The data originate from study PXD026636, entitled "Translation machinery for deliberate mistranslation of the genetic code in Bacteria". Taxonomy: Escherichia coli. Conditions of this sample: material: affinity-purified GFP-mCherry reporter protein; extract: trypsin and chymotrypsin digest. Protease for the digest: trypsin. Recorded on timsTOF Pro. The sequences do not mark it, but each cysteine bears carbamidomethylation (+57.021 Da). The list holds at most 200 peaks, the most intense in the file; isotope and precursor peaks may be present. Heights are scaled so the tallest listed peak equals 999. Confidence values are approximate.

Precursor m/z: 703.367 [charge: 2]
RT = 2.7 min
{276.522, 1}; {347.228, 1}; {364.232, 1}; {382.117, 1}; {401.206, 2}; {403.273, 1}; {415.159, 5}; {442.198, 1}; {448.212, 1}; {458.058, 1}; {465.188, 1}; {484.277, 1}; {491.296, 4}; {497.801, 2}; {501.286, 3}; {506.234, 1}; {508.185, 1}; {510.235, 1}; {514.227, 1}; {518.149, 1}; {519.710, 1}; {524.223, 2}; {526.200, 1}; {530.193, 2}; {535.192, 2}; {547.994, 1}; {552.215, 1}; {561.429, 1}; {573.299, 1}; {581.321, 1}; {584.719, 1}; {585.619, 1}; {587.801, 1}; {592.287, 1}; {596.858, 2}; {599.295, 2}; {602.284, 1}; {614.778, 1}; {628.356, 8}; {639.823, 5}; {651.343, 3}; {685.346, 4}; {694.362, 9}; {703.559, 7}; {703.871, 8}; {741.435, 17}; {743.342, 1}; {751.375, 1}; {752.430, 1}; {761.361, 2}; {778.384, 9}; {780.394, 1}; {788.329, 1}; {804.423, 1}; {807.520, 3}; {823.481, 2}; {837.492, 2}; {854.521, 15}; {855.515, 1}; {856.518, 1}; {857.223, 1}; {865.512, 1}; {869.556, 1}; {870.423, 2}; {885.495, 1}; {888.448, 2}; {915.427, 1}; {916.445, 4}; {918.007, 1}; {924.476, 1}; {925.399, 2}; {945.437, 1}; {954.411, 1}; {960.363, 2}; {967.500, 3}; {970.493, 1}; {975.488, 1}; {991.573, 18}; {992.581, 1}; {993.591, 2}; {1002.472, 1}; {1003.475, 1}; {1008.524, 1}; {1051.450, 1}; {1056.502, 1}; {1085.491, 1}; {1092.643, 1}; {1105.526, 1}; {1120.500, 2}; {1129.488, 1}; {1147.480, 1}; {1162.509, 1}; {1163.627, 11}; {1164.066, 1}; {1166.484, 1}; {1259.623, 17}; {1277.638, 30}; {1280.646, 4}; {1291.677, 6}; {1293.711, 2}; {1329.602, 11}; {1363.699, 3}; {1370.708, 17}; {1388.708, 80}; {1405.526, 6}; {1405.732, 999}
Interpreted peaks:
491.296 → y4
628.356 → y5
741.435 → y6
854.521 → y7
991.573 → y8
1163.627 → y10
1291.677 → y11
415.159 → b4
552.215 → b5
778.384 → b7
1002.472 → b9
1259.623 → b11
837.492 → y7-NH3
535.192 → b5-NH3
761.361 → b7-NH3
524.223 → a5
694.362 → precursor-H2O(2+)
1405.732 → precursor
992.581 → y8+i
1003.475 → b9+i
Possible sequences:
* NQGDHLLHSTRK (90%)
Modifications: none; Chemical formula: C58H96N22O19; Cleavages seen: 9 of 11; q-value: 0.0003; From protein: Chaperone protein DnaK (dnaK, P0A6Z0); Protein positions: 537-548